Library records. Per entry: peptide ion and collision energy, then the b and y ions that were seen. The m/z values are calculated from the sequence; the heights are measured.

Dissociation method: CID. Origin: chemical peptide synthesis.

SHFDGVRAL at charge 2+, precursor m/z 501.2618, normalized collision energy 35
225.098 [609] = b2
359.240 [70] = y3
372.167 [250] = b3
400.196 [80] = b7²⁺
435.714 [80] = b8²⁺
458.309 [260] = y4
487.194 [90] = b4
515.330 [270] = y5
544.215 [10] = b5
630.357 [420] = y6
643.283 [40] = b6
777.425 [999] = y7

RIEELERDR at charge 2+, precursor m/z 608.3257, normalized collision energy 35
175.119 [140] = y1
264.642 [90] = b4²⁺
270.192 [30] = b2
288.148 [10] = y4²⁺
290.146 [50] = y2
321.184 [70] = b5²⁺
399.235 [130] = b3
409.212 [20] = y6²⁺
446.247 [40] = y3
463.756 [10] = b7²⁺
473.733 [20] = y7²⁺
521.270 [170] = b8²⁺
528.278 [140] = b4
530.275 [190] = y8²⁺
575.290 [150] = y4
641.362 [20] = b5
688.374 [90] = y5
770.404 [160] = b6
817.416 [90] = y6
926.505 [70] = b7
946.459 [10] = y7
1041.532 [999] = b8
1059.543 [30] = y8

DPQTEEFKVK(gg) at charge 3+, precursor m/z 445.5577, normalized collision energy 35
180.616 [20] = y2²⁺
213.087 [440] = b2
244.663 [130] = y3²⁺
261.156 [629] = y1
318.197 [999] = y4²⁺
341.146 [170] = b3
360.224 [609] = y2
382.719 [180] = y5²⁺
488.319 [739] = y3
497.764 [739] = y7²⁺
537.759 [220] = b9²⁺
561.793 [929] = y8²⁺
571.236 [320] = b5
635.388 [500] = y4
700.278 [639] = b6
764.430 [320] = y5
847.347 [140] = b7
893.473 [20] = y6
975.442 [70] = b8
1074.510 [20] = b9

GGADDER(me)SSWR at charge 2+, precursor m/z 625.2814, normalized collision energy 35
301.114 [20] = b4
353.193 [220] = y5²⁺
361.198 [40] = y2
416.141 [10] = b5
417.714 [999] = y6²⁺
448.230 [50] = y3
475.228 [509] = y7²⁺
532.741 [50] = y8²⁺
535.262 [170] = y4
545.184 [20] = b6
568.260 [30] = y9²⁺
596.771 [20] = y10²⁺
705.379 [10] = y5
715.301 [30] = b7
802.333 [20] = b8
889.365 [40] = b9
1075.444 [120] = b10

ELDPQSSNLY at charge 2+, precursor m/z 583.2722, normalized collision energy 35
182.081 [340] = y1
243.134 [40] = b2
295.165 [110] = y2
358.161 [120] = b3
409.208 [80] = y3
455.214 [40] = b4
496.240 [170] = y4
670.304 [190] = b6
711.331 [30] = y6
757.336 [140] = b7
808.384 [280] = y7
871.379 [210] = b8
923.411 [50] = y8
984.463 [999] = b9

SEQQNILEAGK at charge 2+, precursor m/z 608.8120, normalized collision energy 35
204.134 [109] = y2
217.082 [65] = b2
259.153 [22] = y5²⁺
275.171 [217] = y3
345.140 [130] = b3
372.716 [22] = y7²⁺
404.214 [369] = y4
436.745 [22] = y8²⁺
473.199 [109] = b4
500.775 [999] = y9²⁺
517.298 [586] = y5
565.296 [456] = y10²⁺
587.242 [239] = b5
630.382 [87] = y6
700.326 [195] = b6
744.425 [195] = y7
813.410 [217] = b7
872.484 [282] = y8
942.453 [217] = b8
1000.542 [261] = y9
1013.490 [195] = b9
1070.511 [217] = b10